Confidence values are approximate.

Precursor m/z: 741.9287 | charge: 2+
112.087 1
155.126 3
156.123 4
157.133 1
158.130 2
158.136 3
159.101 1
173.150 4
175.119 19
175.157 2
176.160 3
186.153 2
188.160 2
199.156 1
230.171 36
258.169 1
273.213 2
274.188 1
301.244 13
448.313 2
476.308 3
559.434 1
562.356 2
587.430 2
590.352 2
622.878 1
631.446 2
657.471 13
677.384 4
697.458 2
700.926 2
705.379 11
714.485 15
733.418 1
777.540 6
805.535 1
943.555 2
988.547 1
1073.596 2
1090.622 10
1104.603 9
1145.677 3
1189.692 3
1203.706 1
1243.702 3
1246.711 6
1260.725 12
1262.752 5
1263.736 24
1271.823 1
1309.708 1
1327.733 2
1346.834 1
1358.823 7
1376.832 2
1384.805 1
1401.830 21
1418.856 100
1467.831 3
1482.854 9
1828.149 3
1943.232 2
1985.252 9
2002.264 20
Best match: (tmt)-VFNDM(ox)K(tmt)VR (90%)
Mods: a TMT 6/10/11-plex tag on the N-terminus, oxidation on M5 and a TMT 6/10/11-plex tag on K6
Molecular formula: C60[13C]8H113N15[15N]2O17S
Bond coverage: 6 of 7
Measured neutral mass: 1481.843 Da
Order taken from the database: V1-F2
Ion assignments: 112.087 (Imm-R-17); 175.119 (y1); 230.171 (intact tag); 274.188 (y2); 301.244 (a1); 448.313 (a2); 476.308 (b2); 562.356 (a3); 590.352 (b3); 631.446 (y3); 677.384 (a4); 705.379 (b4); 714.485 (y4-64); 733.418 (precursor-17^2); 943.555 (y6-64); 1090.622 (y7-64); 1145.677 (b6-64); 1482.854 (precursor)

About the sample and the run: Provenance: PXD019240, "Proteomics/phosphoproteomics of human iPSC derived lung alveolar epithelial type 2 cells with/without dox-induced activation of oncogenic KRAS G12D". Taxon: Homo sapiens. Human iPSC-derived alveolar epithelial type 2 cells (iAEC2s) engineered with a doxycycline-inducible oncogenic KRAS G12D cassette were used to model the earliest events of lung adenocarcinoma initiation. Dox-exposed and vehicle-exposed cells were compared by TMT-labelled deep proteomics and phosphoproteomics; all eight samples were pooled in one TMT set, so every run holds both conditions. Conditions of this sample: strain: iPSC line with NKX2-1 GFP and SFTPC tdTomato reporters; material: iPSC-derived alveolar epithelial type 2 cells; genotype: doxycycline-inducible KRAS G12D in AAVS1; extract: whole proteome; tmt mix: doxycycline vs vehicle. The protein sample was treated with trypsin for digestion. Acquisition was done on Q Exactive HF-X. Note that fragments of known charge are reported as if singly charged.